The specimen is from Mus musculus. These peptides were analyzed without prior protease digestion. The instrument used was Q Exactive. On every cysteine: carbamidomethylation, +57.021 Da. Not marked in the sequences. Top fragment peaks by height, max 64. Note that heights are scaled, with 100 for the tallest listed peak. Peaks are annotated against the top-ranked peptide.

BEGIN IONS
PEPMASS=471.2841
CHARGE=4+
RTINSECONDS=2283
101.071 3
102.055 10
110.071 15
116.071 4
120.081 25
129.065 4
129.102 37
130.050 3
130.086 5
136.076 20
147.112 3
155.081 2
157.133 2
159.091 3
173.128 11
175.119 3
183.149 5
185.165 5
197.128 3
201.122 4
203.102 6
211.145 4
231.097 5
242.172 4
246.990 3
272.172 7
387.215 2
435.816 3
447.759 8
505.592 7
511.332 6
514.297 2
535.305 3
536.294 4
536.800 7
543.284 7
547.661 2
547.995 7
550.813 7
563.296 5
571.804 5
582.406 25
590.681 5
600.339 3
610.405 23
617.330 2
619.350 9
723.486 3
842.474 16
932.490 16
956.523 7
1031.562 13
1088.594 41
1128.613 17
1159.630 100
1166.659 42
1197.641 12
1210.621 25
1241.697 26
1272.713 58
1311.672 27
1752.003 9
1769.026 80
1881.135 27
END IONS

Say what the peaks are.
447.759 y7^2+
1088.594 y9
1159.630 y10
387.215 y10^3+
1272.713 y11
547.661 y14^3+
1769.026 y15
511.332 b4
610.405 b5
723.486 b6
571.804 y10-NH3^2+
1752.003 y15-NH3
582.406 a5
129.065 internal AG
101.071 immonium Q
110.071 immonium H
136.076 immonium Y

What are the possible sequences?
IQRLVIAGHLLRSYRS
Est. probability: 99%
Could also be: nothing close

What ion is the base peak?
Identity of m/z 1159.630: y10 - the last 10 residues (AGHLLRSYRS), charge 1+.

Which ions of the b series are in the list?
b4, b5 and b6.

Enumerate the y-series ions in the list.
y7, y9, y10, y11, y14 and y15.

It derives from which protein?
Short-chain specific acyl-CoA dehydrogenase, mitochondrial (Acads, Q07417), residues 397 to 412.